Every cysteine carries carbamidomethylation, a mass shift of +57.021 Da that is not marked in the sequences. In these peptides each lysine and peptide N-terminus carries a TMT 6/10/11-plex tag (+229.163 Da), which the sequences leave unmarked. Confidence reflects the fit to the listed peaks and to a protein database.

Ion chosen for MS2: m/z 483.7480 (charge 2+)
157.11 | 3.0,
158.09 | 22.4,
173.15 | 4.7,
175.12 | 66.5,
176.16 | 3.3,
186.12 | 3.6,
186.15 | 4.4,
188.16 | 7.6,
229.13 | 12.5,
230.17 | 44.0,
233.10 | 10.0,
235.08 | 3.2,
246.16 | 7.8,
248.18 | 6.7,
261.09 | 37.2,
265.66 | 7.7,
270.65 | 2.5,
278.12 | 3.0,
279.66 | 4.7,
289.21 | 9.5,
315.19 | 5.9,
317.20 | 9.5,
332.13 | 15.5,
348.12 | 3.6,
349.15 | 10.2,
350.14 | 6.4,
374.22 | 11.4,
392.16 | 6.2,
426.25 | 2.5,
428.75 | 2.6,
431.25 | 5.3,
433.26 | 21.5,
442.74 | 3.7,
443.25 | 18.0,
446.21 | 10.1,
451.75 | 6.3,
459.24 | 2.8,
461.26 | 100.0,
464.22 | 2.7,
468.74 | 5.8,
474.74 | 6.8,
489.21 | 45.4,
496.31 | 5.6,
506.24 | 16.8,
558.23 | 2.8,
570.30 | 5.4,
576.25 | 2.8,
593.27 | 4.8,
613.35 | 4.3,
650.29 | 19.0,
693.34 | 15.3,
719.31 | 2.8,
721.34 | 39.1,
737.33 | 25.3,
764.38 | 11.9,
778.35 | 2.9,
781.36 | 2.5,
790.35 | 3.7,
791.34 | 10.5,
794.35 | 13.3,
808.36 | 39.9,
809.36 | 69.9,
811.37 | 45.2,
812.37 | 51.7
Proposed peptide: SGSPM[Dioxidation]AR
Probability correct: 90%
Modified residues: dioxidation on M5; Chemical formula: C35[13C]4H68N11[15N]O14S; Intensity explained: 57%; Backbone bonds with an ion: 5 of 6
Identified fragments: 175.12 -> y1, 246.16 -> y2, 506.24 -> y4, 593.27 -> y5, 650.29 -> y6, 317.20 -> b1, 374.22 -> b2, 461.26 -> b3, 721.34 -> b5, 157.11 -> y1-H2O, 158.09 -> y1-NH3, 229.13 -> y2-NH3, 392.16 -> y3-NH3, 489.21 -> y4-NH3, 576.25 -> y5-NH3, 443.25 -> b3-H2O, 289.21 -> a1, 433.26 -> a3, 693.34 -> a5, 474.74 -> prec-H2O²⁺, 233.10 -> internal PM[Dioxidation]-CO, 235.08 -> internal M[Dioxidation]A, 261.09 -> internal PM[Dioxidation], 332.13 -> internal PM[Dioxidation]A, 348.12 -> internal SPM[Dioxidation], 230.17 -> tag ion

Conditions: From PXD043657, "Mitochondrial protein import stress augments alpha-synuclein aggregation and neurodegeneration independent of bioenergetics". In terms of species, the sample is from Mus musculus. Peptides were produced with trypsin as the protease. Instrument = Orbitrap Fusion Lumos.